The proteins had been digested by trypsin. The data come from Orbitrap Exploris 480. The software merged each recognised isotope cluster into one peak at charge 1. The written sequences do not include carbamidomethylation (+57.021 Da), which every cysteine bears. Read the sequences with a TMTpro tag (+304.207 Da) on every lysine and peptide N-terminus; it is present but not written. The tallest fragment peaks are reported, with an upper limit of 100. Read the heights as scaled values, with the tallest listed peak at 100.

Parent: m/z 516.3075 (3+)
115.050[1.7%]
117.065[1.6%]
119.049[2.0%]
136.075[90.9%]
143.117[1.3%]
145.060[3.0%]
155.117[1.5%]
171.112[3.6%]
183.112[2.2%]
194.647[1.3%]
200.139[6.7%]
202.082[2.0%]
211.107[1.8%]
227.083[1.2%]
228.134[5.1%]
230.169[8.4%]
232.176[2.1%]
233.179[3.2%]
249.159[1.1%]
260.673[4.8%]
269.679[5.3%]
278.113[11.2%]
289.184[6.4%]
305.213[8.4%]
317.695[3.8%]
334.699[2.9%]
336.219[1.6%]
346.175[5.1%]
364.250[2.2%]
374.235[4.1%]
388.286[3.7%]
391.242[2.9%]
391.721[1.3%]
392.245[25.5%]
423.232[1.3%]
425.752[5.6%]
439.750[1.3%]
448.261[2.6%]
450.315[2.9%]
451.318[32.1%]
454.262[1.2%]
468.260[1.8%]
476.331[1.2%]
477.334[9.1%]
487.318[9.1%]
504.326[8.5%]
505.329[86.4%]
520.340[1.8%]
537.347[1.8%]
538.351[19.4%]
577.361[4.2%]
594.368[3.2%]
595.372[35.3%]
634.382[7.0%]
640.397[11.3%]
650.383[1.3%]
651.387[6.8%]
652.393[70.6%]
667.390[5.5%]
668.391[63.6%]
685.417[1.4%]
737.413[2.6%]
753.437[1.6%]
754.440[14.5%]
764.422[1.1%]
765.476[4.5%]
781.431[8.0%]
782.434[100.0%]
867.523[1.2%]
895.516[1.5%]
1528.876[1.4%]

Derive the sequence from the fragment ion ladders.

For precursor m/z 516.3075 and charge 3+: neutral mass 1545.901 Da.

y series read C-terminus first; origin at water plus a proton (19.018):
y1 451.318: +432.300 = K(+304.21)
y2 538.351: +87.033 = S
y3 595.372: +57.021 = G
y4 652.393: +57.021 = G
y5 765.476: +113.083 = L/I
Step from the last y ion to MH+: 781.43 = an unresolved gap

b series (read from the N-terminus; start 1.007, a proton):
b1 392.245: +391.238 = S with the terminal +304.21
b2 505.329: +113.084 = L/I
b3 668.391: +163.062 = Y
b4 782.434: +114.043 = N
b5 895.516: +113.082 = L/I

SLYNLGGSK matches; calculated mass 1545.901 Da. The mass differences alone cannot distinguish L from I.

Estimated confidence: 99%
Fragment matches:
- int. GG, 115.050
- int. GS-CO, 117.065
- immonium Y, 136.075
- int. LG-CO, 143.117
- int. GS, 145.060
- int. LG, 171.112
- int. NL-CO, 200.139
- int. GGS, 202.082
- int. NL, 228.134
- y2-H2O++, 260.673
- y2++, 269.679
- int. YN, 278.113
- y3-H2O++, 289.184
- cleaved tag, 305.213
- y4-H2O++, 317.695
- a1, 364.250
- y5-H2O++, 374.235
- b1, 392.245
- y1, 451.318
- a2, 477.334
- b2-H2O, 487.318
- b2, 505.329
- y2-H2O, 520.340
- y2, 538.351
- y3-H2O, 577.361
- y3, 595.372
- y4-H2O, 634.382
- a3, 640.397
- b3-H2O, 650.383
- y4, 652.393
- b3, 668.391
- a4, 754.440
- b4-H2O, 764.422
- y5, 765.476
- b4, 782.434
- a5, 867.523
- b5, 895.516